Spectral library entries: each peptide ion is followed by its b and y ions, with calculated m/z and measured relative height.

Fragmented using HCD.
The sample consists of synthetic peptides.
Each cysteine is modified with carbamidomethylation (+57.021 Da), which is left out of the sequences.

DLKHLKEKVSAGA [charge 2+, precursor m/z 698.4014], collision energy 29
147.0764,0.17 = y2
218.1135,0.12 = y3
229.1183,0.08 = b2
305.1456,0.19 = y4
357.2133,0.11 = b3
404.2140,0.14 = y5
494.2722,0.16 = b4
496.7980,0.08 = b8 2+
520.2984,0.63 = y10 2+
546.3322,0.31 = b9 2+
584.3458,0.46 = y11 2+
589.8482,0.38 = b10 2+
607.3562,0.46 = b5
625.3668,1.00 = b11 2+
640.8879,0.53 = y12 2+
653.8775,0.44 = b12 2+
661.3515,0.19 = y7
735.4512,0.19 = b6
789.4465,0.49 = y8
864.4938,0.08 = b7
902.5306,0.43 = y9
992.5887,0.13 = b8
1039.5895,0.62 = y10
1091.6571,0.22 = b9
1167.6844,0.03 = y11
1178.6892,0.03 = b10

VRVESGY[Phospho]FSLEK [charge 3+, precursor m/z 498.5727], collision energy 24
147.1128,0.22 = y1
242.6475,0.07 = b4 2+
256.1768,0.12 = b2
276.1554,0.18 = y2
286.1635,0.04 = b5 2+
312.1736,0.43 = y5 2+
314.6743,0.03 = b6 2+
355.2452,0.09 = b3
389.2395,0.20 = y3
433.6884,0.03 = y6 2+
436.1891,0.55 = b7 2+
462.1992,0.43 = y7 2+
476.2715,0.72 = y4
484.2878,0.45 = b4
505.7152,0.49 = y8 2+
553.2393,0.04 = b9 2+
571.3198,0.26 = b5
619.7707,0.03 = y10 2+
623.3399,1.00 = y5
628.3413,0.46 = b6
697.8212,0.19 = y11 2+
866.3696,0.37 = y6
871.3710,0.55 = b7
923.3911,0.20 = y7
1010.4230,0.13 = y8
1018.4394,0.06 = b8
1105.4714,0.02 = b9

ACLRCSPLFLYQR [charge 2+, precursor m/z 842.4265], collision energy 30
175.1190,1.00 = y1
232.0750,0.45 = b2
303.1775,0.09 = y2
466.2408,0.31 = y3
501.2602,0.36 = b4
553.2677,0.33 = b9 2+
579.3250,0.15 = y4
670.3506,0.11 = y10 2+
726.8926,0.14 = y11 2+
936.5302,0.66 = y7
1023.5622,0.30 = y8
1105.5281,0.50 = b9
1183.5929,0.40 = y9
1218.6122,0.64 = b10
1381.6755,0.18 = b11
1509.7341,0.34 = b12

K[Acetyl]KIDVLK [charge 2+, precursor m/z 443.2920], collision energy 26
147.1128,1.00 = y1
260.1969,0.31 = y2
264.1630,0.02 = b4 2+
299.2078,0.35 = b2
313.6972,0.03 = b5 2+
358.2393,0.02 = y6 2+
359.2653,0.39 = y3
370.2393,0.02 = b6 2+
412.2918,0.16 = b3
474.2922,0.16 = y4
527.3188,0.46 = b4
587.3763,0.62 = y5
626.3872,0.67 = b5
715.4713,0.23 = y6
739.4713,0.57 = b6

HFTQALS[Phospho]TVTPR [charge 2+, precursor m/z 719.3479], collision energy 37
175.1190,0.34 = y1
272.1717,0.29 = y2
285.1346,1.00 = b2
373.2194,0.18 = y3
386.1823,0.04 = b3
573.3355,0.12 = y5
585.2780,0.11 = b5

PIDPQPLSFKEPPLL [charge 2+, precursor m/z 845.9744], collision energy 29
132.1019,0.02 = y1
211.1441,0.19 = b2
245.1860,0.02 = y2
326.1711,0.76 = b3
342.2387,0.15 = y3
423.2238,0.06 = b4
439.2915,1.00 = y4
551.2824,0.28 = b5
568.3341,0.02 = y5
570.8368,0.05 = y10 2+
634.8661,0.01 = y11 2+
675.3586,0.07 = b12 2+
683.3925,0.20 = y12 2+
696.4291,0.06 = y6
723.8850,0.03 = b13 2+
740.9059,0.06 = y13 2+
761.4192,0.04 = b7
780.4271,0.08 = b14 2+
843.4974,0.07 = y7
848.4512,0.04 = b8
930.5295,0.08 = y8
995.5197,0.02 = b9
1043.6135,0.02 = y9
1123.6146,0.04 = b10
1140.6664,0.44 = y10
1252.6572,0.16 = b11
1349.7100,0.03 = b12
1365.7777,0.19 = y12
1480.8046,0.05 = y13

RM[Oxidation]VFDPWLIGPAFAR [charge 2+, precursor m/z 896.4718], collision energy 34
175.1190,0.11 = y1
561.3143,0.01 = y5
618.3358,0.05 = y6
665.3076,0.15 = b5
731.4199,0.03 = y7
844.5040,0.02 = y8
1061.5237,0.02 = b8
1127.6360,1.00 = y10
1174.6078,0.01 = b9
1242.6630,0.02 = y11
1389.7313,0.02 = y12
1488.7998,0.02 = y13

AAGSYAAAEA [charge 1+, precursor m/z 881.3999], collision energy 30
143.0815,0.18 = b2
200.1030,0.14 = b3
219.0975,0.11 = y2
287.1350,0.46 = b4
450.1983,0.78 = b5
521.2354,1.00 = b6
592.2725,0.67 = b7
663.3097,0.24 = b8
792.3522,0.08 = b9

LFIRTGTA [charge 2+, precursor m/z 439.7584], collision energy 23
191.1026,0.04 = y2
261.1598,0.46 = b2
349.1718,0.03 = y4
374.2438,0.02 = b3
383.2163,0.05 = y7 2+
395.2345,0.07 = b7 2+
505.2729,0.14 = y5
530.3449,0.05 = b4
618.3569,1.00 = y6
631.3926,0.02 = b5
688.4141,0.03 = b6
765.4254,0.24 = y7
789.4617,0.05 = b7